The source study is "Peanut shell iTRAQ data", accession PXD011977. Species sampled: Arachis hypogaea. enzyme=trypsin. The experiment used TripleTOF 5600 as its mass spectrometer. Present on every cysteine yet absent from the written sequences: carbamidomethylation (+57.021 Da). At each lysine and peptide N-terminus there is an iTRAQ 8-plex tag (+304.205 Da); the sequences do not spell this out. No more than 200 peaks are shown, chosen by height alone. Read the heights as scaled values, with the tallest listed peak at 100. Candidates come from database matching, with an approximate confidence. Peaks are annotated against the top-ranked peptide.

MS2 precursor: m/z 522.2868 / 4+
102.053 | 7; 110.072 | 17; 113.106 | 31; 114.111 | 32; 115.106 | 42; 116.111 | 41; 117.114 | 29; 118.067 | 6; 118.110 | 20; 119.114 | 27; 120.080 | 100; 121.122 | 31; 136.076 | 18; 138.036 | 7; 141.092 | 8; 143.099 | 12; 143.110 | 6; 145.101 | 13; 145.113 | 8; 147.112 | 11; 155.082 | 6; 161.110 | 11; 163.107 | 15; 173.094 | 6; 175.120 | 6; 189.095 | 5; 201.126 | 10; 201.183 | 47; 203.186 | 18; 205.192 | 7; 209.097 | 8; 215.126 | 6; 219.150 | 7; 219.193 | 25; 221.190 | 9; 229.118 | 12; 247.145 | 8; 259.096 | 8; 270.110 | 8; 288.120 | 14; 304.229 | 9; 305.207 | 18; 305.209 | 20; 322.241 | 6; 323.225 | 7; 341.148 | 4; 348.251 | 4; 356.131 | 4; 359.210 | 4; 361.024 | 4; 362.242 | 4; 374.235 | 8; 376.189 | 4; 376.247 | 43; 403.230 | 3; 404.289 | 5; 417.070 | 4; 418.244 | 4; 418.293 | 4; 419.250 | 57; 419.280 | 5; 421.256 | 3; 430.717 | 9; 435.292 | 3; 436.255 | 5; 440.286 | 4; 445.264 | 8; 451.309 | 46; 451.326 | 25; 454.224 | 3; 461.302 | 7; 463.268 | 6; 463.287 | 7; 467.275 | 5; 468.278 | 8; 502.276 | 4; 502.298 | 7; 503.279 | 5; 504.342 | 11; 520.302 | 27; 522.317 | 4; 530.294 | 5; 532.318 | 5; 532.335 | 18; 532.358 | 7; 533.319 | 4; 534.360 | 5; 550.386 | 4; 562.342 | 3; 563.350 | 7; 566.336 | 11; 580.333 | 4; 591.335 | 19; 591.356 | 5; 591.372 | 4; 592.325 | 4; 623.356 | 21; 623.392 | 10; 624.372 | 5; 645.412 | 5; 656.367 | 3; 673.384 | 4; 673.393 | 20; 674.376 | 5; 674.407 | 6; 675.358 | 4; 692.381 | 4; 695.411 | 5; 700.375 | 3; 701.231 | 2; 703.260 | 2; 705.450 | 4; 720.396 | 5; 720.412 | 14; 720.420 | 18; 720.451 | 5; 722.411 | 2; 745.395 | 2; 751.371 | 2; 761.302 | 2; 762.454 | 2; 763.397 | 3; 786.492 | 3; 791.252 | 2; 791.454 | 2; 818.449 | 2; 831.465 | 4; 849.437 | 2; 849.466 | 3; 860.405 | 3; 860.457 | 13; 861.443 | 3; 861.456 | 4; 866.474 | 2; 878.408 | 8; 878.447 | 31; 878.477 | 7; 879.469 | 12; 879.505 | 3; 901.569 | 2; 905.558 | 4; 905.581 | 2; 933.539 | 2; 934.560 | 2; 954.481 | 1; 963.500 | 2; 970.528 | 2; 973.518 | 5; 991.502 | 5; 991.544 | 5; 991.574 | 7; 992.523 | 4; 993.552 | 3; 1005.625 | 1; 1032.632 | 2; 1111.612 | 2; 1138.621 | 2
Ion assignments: 113.106 reporter ion, 114.111 reporter ion, 115.106 reporter ion, 116.111 reporter ion, 117.114 reporter ion, 118.110 reporter ion, 119.114 reporter ion, 121.122 reporter ion, 288.120 TAD internal, 305.209 tag ion, 348.251 a1, 376.247 b1, 435.292 a2, 445.264 b2-H2O, 451.326 y1, 463.287 b2, 502.298 b3-H2O, 520.302 b3, 566.336 y2, 591.335 b4, 623.356 y3, 674.376 b5-H2O, 692.381 b5, 720.420 y4, 849.466 y5, 860.457 b7-H2O, 861.456 b7-H2O isotope, 878.447 b7, 973.518 b8-H2O, 991.544 b8
Suggested sequence: ASGATADLFVEPGDK
Estimated confidence: almost certain, 99%
Close rivals: none found
PTMs: only the fixed ones
Chemical formula: C78[13C]14H148N22[15N]2O30
Cleavages seen: 12 of 14
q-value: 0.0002
Neutral mass: 2085.118 Da
Order not shown by the fragments: A6-D7, F9-V10